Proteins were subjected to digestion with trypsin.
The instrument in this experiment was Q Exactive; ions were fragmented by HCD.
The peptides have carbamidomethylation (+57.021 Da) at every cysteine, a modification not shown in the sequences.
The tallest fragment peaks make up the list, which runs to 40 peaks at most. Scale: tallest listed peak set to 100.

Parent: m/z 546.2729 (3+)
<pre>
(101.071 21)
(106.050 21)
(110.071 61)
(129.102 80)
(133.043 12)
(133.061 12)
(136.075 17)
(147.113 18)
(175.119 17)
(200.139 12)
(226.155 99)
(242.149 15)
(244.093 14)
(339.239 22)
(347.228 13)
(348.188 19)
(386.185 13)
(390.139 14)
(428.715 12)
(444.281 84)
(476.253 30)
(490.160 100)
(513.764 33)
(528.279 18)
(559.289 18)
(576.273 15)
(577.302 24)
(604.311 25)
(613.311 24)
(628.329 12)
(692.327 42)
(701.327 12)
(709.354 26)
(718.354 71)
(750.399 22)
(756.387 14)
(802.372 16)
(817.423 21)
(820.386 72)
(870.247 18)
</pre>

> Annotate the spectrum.
106.050: y1 +S, 347.228: y3 +KL, 444.281: y4 +P, 604.311: y5 +C, 718.354: y6 +N, 817.423: y7 +V, 476.253: b4, 577.302: b5 +T, 692.327: b6 +D, 820.386: b7 +Q, 701.327: y6-NH3, 559.289: b5-H2O, 628.329: b6-CH4SO, 756.387: b7-CH4SO, 802.372: b7-H2O, 339.239: int PKL, 386.185: int CPK, 101.071: Imm-Q, 133.043: Imm-C(cam)

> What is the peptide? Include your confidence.
KM[+15.9949]TVTDQVNCPKLS
ID confidence: firm, 99%
Runners-up: none close